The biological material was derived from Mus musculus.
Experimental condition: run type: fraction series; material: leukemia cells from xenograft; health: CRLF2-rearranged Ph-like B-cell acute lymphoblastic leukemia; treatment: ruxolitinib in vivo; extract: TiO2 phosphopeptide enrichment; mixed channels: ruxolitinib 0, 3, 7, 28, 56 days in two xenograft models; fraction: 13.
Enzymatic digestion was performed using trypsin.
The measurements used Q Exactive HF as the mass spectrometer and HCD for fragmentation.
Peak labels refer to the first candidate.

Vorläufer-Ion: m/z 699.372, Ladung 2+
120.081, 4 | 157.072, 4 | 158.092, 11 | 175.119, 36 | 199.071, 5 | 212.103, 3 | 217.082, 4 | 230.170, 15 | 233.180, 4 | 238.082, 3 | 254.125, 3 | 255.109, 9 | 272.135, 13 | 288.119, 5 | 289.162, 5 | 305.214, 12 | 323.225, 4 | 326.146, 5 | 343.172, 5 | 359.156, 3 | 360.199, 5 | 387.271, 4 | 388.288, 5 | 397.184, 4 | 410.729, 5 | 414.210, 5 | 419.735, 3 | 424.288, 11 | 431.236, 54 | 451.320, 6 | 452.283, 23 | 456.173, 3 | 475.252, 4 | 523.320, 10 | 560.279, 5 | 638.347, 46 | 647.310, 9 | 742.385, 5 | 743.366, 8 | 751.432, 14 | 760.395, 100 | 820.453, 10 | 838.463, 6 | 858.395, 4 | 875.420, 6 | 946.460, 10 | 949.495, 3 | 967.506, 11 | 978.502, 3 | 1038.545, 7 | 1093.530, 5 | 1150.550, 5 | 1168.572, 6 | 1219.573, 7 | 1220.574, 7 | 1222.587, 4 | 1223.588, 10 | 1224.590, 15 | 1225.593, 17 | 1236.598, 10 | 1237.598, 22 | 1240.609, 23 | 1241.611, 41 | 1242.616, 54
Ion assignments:
175.119,y1 +R
289.162,y2 +N
360.199,y3 +A
431.236,y4 +A
560.279,y5 +E
647.310,y6 +S
760.395,y7 +L
875.420,y8 +D
946.460,y9 +A
452.283,b1 +(tmtpro)-F
523.320,b2 +A
638.347,b3 +D
751.432,b4 +L
838.463,b5 +S
967.506,b6 +E
1038.545,b7 +A
158.092,y1-NH3
272.135,y2-NH3
343.172,y3-NH3
414.210,y4-NH3
742.385,y7-H2O
743.366,y7-NH3
858.395,y8-NH3
820.453,b5-H2O
949.495,b6-H2O
424.288,a1
199.071,internal SE-H2O
217.082,internal SE
288.119,internal SEA
359.156,internal SEAA
120.081,imm. F
305.214,whole tag
Candidate: (tmtpro)-FADLSEAANR, 0.99
Mods: a TMTpro tag on the N-terminus; Molecular formula: C54[13C]7H97N15[15N]2O20; Theoretical neutral mass: 1396.7271 Da; Share of listed intensity explained: 59%; Bonds covered: 9 of 9; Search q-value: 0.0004; Measured neutral mass: 1396.729 Da; Order not fixed by the main ion series: none